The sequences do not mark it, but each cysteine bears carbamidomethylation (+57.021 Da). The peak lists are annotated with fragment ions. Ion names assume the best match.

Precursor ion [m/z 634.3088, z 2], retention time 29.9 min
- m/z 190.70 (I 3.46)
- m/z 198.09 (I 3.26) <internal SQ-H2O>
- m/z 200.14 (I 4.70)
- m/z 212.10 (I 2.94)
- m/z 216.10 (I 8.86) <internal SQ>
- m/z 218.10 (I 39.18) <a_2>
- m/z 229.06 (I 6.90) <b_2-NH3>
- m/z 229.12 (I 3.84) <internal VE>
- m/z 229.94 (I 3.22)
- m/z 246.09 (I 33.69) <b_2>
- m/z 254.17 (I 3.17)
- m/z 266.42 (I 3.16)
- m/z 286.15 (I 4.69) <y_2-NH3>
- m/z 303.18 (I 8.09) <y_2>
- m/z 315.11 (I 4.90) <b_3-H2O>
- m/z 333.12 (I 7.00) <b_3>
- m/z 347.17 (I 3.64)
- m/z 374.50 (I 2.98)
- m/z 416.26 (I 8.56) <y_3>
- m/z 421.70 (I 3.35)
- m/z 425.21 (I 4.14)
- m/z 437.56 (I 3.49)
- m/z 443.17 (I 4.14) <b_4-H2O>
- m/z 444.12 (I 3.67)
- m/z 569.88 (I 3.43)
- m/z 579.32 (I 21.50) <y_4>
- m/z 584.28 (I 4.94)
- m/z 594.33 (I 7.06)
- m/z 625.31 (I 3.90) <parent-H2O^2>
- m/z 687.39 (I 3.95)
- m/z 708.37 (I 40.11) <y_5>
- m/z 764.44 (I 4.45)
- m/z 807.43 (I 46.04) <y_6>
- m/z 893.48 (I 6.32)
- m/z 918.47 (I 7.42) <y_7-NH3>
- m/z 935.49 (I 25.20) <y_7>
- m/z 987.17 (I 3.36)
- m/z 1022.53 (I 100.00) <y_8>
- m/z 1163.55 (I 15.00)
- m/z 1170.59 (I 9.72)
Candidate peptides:
* NMSQVEYIQR | very strong
Modified residues: none
Intensity explained: 79%
Bonds covered: 7 of 9
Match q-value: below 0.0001
From protein: EDC4-like protein pdc1 beta-propeller domain-containing protein (CTHT_0007720, G0RYS4)
Taxon: Chaetomium thermophilum

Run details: The sample was taken from Thermochaetoides thermophila. Recorded for this sample: material: purified mitochondrial complex I. The peptides result from digestion with trypsin. Instrument and fragmentation method: Orbitrap Fusion Lumos, HCD.